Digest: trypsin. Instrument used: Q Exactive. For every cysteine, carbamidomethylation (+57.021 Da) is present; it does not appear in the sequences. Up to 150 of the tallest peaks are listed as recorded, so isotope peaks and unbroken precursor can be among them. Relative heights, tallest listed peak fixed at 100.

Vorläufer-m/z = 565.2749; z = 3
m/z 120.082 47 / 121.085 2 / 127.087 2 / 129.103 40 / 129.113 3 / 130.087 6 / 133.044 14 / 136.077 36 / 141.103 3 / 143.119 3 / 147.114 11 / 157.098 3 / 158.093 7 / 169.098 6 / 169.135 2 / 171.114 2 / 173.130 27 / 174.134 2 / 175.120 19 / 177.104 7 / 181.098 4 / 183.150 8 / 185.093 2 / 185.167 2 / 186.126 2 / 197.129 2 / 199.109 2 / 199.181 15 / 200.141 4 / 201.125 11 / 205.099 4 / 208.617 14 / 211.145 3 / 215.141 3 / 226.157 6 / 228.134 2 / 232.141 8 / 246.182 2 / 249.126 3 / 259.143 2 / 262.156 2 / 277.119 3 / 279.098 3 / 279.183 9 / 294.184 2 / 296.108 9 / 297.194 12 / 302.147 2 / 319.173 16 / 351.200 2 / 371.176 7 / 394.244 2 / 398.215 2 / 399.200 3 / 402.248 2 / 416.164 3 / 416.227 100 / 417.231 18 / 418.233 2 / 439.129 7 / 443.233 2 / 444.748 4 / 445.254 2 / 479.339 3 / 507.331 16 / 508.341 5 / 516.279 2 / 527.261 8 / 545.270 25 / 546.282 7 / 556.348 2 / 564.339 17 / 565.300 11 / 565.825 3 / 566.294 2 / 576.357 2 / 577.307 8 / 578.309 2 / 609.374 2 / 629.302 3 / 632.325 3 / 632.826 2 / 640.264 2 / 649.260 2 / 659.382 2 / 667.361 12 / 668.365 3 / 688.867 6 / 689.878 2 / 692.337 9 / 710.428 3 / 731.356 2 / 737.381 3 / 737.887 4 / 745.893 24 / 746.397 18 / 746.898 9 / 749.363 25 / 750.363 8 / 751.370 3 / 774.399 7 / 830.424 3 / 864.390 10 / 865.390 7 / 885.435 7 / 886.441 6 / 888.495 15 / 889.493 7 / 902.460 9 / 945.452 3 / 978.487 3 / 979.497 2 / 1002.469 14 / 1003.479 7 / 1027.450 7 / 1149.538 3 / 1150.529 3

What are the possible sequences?
  KPAPICYDGFEPSGR, 0.99

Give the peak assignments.
175.120 y1, 232.141 y2, 319.173 y3, 416.227 y4, 208.617 y4²⁺, 545.270 y5, 692.337 y6, 749.363 y7, 864.390 y8, 1027.450 y9, 226.157 b2, 297.194 b3, 394.244 b4, 507.331 b5, 667.361 b6, 830.424 b7, 945.452 b8, 1002.469 b9, 1149.538 b10, 158.093 y1-NH3, 302.147 y3-NH3, 398.215 y4-H2O, 399.200 y4-NH3, 527.261 y5-H2O, 731.356 y7-H2O, 279.183 b3-H2O, 479.339 a5, 141.103 int(PA-CO), 157.098 int(PS-CO), 169.098 int(PA), 177.104 int(GF-CO), 183.150 int(PI-CO), 185.093 int(PS), 205.099 int(GF), 211.145 int(PI), 249.126 int(FE-CO), 277.119 int(FE), 279.098 int(YD), 371.176 int(PIC), 439.129 int(CYD), 120.082 immonium F, 129.113 immonium R, 133.044 immonium C(cam), 136.077 immonium Y, 121.085 immonium F iso1, 417.231 y4 iso1, 418.233 y4 iso2, 668.365 b6 iso1, 750.363 y7 iso1, 751.370 y7 iso2, 865.390 y8 iso1, 1003.479 b9 iso1

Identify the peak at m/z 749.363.
m/z 749.363: y7, the last 7 residues (GFEPSGR), charge 1+.